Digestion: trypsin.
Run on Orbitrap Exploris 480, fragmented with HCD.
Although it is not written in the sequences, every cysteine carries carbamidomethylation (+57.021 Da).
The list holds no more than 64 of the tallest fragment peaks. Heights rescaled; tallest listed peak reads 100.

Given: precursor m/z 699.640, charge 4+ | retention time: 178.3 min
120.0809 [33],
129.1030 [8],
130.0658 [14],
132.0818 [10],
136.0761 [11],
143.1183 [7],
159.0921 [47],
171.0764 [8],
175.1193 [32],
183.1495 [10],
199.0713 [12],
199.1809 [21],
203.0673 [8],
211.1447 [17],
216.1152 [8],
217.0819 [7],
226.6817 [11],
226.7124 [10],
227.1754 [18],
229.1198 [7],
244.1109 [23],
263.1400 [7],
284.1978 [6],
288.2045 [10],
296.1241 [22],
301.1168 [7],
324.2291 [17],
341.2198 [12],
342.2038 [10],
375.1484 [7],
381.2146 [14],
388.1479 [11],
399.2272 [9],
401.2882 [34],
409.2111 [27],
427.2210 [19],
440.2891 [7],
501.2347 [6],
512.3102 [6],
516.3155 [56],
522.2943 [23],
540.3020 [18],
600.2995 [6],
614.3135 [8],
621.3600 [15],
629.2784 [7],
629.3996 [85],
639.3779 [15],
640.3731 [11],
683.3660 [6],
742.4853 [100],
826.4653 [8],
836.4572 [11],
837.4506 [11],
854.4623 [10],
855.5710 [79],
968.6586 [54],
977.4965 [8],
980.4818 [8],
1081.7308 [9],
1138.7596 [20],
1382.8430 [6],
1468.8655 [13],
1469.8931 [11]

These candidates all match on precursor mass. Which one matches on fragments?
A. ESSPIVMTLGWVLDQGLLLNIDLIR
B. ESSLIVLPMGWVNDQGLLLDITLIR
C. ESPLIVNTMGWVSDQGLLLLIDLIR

Final answer: C, ESPLIVNTMGWVSDQGLLLLIDLIR. The matched b and y ions number 6 for A, 4 for B and 16 for C.

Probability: 0.99
Fragment annotation:
* 742.4853 = y(6)
* 629.3996 = y(5)
* 855.5710 = y(7)
* 516.3155 = y(4)
* 968.6586 = y(8)
* 159.0921 = imm W
* 401.2882 = y(3)
* 175.1193 = y(1)
* 409.2111 = b(4)-H2O
* 522.2943 = b(5)-H2O
* 244.1109 = int. GW
* 296.1241 = b(3)-H2O
* 199.1809 = int. LI-CO
* 1138.7596 = y(10)
* 427.2210 = b(4)
* 540.3020 = b(5)
* 227.1754 = int. LI
* 324.2291 = int. PLI
* 211.1447 = int. PL
* 639.3779 = b(6)
* 621.3600 = b(6)-H2O
* 1468.8655 = y(13)
* 199.0713 = b(2)-H2O
* 837.4506 = b(8)-NH3
* 836.4572 = b(8)-H2O
* 388.1479 = int. SDQG
* 288.2045 = y(2)
* 854.4623 = b(8)
* 342.2038 = int. LID
* 183.1495 = int. PL-CO
* 1081.7308 = y(9)
* 399.2272 = a(4)
* 203.0673 = int. SD
* 826.4653 = a(8)
* 216.1152 = int. GW-CO
* 217.0819 = b(2)
* 229.1198 = int. ID
* 301.1168 = int. DQG
* 375.1484 = int. MGW
* 440.2891 = int. LIVN
* 284.1978 = int. GLL
* 512.3102 = a(5)